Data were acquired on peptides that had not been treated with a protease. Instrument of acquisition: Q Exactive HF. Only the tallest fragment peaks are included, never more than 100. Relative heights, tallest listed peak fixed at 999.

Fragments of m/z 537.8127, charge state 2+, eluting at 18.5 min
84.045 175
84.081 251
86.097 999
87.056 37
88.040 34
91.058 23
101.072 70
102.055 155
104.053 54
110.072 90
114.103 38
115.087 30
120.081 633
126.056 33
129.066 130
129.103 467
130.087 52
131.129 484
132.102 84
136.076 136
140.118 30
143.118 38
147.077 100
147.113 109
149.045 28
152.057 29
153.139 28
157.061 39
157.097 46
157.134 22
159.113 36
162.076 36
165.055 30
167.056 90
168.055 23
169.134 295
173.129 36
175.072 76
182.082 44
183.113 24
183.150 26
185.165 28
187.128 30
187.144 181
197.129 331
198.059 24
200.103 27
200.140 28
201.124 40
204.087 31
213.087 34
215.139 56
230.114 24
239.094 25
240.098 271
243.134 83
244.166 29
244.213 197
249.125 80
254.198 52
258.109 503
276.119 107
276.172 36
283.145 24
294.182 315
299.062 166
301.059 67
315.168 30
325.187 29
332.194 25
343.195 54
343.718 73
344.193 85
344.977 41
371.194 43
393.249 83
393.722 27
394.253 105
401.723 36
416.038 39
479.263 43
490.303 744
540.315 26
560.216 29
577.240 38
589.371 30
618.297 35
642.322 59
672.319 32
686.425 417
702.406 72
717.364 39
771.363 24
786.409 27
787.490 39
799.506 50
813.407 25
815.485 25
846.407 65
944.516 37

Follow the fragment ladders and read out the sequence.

Converting the precursor at m/z 537.8127 (2+) to neutral mass gives 1073.611 Da.

For the y series, read from the C-terminus and start from water plus a proton (19.018):
y1 147.113: +128.095 = K
y2 294.182: +147.069 = F
y3 393.249: +99.067 = V
y4 490.303: +97.054 = P
y5 589.371: +99.068 = V
y6 686.425: +97.054 = P
y7 799.506: +113.081 = L/I
From: last y ion; to: whole peptide (MH+); difference: 275.11 = a gap consistent with F + Q, or K + M(+15.99), or M(+15.99) + Q

The b series goes from the N-terminus, and its starting value is a proton (1.007):
b2 175.072: +174.065 = a gap consistent with A + C, or S + S
b3 276.119: +101.047 = T

Partial sequence: {174.065}TLPVPVFK. L = Leu or Ile.

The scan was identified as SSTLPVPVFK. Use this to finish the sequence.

174.065: SS, 174.064 by calculation
Peptide mass: 1073.612 Da (calculated).

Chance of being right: 99%
Annotated peaks: {"84.08": "Imm-K-17", "86.10": "Imm-L/I", "120.08": "Imm-F", "129.10": "y_1-18", "130.09": "y_1-17", "147.08": "a_2", "147.11": "y_1", "157.06": "b_2-18", "169.13": "internal-PV-28", "175.07": "b_2", "187.14": "internal-TL-28", "197.13": "internal-PV", "215.14": "internal-TL", "258.11": "b_3-18", "276.12": "b_3", "276.17": "y_2-18", "294.18": "y_2", "343.72": "y_6^2+", "371.19": "b_4-18", "393.25": "y_3", "490.30": "y_4", "540.32": "internal-PVPVF", "589.37": "y_5", "686.43": "y_6", "799.51": "y_7"}